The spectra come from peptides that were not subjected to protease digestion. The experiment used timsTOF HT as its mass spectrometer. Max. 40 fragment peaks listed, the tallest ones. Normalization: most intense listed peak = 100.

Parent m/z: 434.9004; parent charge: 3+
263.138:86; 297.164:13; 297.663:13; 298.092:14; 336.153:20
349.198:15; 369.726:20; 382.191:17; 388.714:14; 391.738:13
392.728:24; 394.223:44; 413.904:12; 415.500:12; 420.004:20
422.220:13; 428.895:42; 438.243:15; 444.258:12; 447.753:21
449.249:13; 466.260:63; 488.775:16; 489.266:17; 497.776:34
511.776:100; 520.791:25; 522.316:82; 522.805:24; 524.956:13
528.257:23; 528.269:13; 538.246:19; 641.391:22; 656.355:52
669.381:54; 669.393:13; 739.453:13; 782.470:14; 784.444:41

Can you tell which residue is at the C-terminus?
F, that is, phenylalanine.

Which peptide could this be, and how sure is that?
EEIFKKAGHPF [near certain]

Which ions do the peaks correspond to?
511.776 is b9-H2O^2+, 263.138 is y2, 466.260 is y8^2+, 656.355 is y6, 394.223 is int. KAGH, 428.895 is p-H2O^3+, 784.444 is y7, 522.805 is y9^2+, 392.728 is y7^2+, 528.257 is y5

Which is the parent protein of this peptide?
Creatine kinase M-type (Ckm, P07310), residues 261 to 271.

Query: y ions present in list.
y2, y5, y6, y7, y8 and y9.

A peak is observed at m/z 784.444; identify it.
The peak at m/z 784.444 is assigned to y7, which represents the last 7 residues (KKAGHPF), charge 1+.

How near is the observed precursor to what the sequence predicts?
theoretical_mz=434.8996; error=+2.0 ppm.